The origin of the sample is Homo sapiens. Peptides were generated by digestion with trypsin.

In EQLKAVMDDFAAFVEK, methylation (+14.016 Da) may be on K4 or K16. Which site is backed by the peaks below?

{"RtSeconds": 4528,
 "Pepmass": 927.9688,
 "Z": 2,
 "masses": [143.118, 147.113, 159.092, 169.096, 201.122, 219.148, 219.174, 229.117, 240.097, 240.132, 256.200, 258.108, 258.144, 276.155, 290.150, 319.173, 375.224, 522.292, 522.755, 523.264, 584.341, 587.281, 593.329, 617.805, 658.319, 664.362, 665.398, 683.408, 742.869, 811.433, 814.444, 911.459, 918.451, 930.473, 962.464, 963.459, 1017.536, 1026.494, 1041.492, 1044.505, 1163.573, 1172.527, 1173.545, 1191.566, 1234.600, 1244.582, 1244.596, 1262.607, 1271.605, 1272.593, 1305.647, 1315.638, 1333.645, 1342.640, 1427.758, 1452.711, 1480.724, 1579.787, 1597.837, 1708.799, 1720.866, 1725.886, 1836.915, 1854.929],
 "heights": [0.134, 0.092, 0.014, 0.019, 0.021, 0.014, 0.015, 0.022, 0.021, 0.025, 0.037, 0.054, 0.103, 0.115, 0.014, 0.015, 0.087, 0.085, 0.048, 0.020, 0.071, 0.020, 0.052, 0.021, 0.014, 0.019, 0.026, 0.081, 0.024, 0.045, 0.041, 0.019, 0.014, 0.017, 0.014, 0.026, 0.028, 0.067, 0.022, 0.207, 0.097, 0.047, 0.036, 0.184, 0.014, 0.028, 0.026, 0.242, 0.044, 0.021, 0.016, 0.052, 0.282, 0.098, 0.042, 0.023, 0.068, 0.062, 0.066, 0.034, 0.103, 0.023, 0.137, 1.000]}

Site assignment: K4 (EQLK[Methyl]AVMDDFAAFVEK). The assignment to K4 agrees with b9 at 1044.505, b11 at 1262.607 and b12 at 1333.645, while the assignment to K16 does not.

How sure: 90%
Ion assignments: 147.113 -> y1 | 276.155 -> y2 | 375.224 -> y3 | 522.292 -> y4 | 593.329 -> y5 | 664.362 -> y6 | 811.433 -> y7 | 1041.492 -> y9 | 1172.527 -> y10 | 1271.605 -> y11 | 1342.640 -> y12 | 742.869 -> y13^2+ | 1597.837 -> y14 | 1725.886 -> y15 | 258.108 -> b2 | 584.341 -> b5 | 683.408 -> b6 | 814.444 -> b7 | 1044.505 -> b9 | 522.755 -> b9^2+ | 1191.566 -> b10 | 1262.607 -> b11 | 1333.645 -> b12 | 1480.724 -> b13 | 1579.787 -> b14 | 258.144 -> y2-18 | 240.097 -> b2-18 | 665.398 -> b6-18 | 911.459 -> b8-18 | 1026.494 -> b9-18 | 587.281 -> b10-18^2+ | 1244.596 -> b11-18 | 1315.638 -> b12-18 | 658.319 -> b12-18^2+ | 1163.573 -> a10 | 1305.647 -> a12 | 1452.711 -> a13 | 1854.929 -> precursor | 201.122 -> internal-VE-28 | 229.117 -> internal-VE | 256.200 -> internal-LK[Methyl] | 290.150 -> internal-FAA